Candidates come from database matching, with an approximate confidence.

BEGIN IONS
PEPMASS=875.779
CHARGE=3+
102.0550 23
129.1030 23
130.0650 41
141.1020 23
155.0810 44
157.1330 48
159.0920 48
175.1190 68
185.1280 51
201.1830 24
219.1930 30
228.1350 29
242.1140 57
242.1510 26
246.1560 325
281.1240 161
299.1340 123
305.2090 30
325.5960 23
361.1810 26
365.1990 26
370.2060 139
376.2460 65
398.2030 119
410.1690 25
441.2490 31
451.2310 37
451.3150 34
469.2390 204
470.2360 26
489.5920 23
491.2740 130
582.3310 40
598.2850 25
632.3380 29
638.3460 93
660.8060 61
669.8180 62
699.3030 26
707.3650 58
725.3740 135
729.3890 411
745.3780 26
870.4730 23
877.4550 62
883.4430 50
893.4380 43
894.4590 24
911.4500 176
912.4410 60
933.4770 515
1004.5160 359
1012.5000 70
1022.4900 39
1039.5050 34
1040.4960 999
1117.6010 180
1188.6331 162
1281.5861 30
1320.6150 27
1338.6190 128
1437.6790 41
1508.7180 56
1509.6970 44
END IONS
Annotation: 175.1190 y1; 246.1560 y2; 361.1810 y3; 632.3380 y6; 729.3890 y7; 365.1990 y7++; 933.4770 y9; 1004.5160 y10; 1117.6010 y11; 1188.6331 y12; 376.2460 b1; 491.2740 b2; 638.3460 b3; 725.3740 b4; 911.4500 b5; 1040.4960 b6; 1281.5861 b9; 1338.6190 b10; 1437.6790 b11; 1508.7180 b12; 707.3650 b4-H2O; 893.4380 b5-H2O; 1022.4900 b6-H2O; 1320.6150 b10-H2O; 1012.5000 a6; 155.0810 int. PG; 157.1330 int. AI-CO; 185.1280 int. AI; 228.1350 int. GVA; 242.1140 int. PGS; 242.1510 int. IAG; 299.1340 int. PGSG; 398.2030 int. PGSGV; 469.2390 int. PGSGVA; 102.0550 immonium E; 159.0920 immonium W; 305.2090 tag ion
Putative IDs:
1) [iTRAQ8plex]-ADFSWEPGSGVAIAGFPASLDAR [0.99]
Elemental formula: C112[13C]7H177N30[15N]O36
Calculated monoisotopic mass: 2624.3178 Da
Share of listed intensity explained: 81%
Cleavages seen: 17 of 22
Protein: Uncharacterized protein (PTTT1_LOCUS49357, A0A8J9XCC0)
Position in protein: 76-98
Organism: Phaeodactylum tricornutum
Precursor neutral mass: 2624.315 Da
Order taken from the database: P7-S9, G15-F16, A18-L20

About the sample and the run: Organism: Phaeodactylum tricornutum. Experimental condition: material: cells. The digestion used trypsin. Instrument for these spectra: LTQ Orbitrap Velos.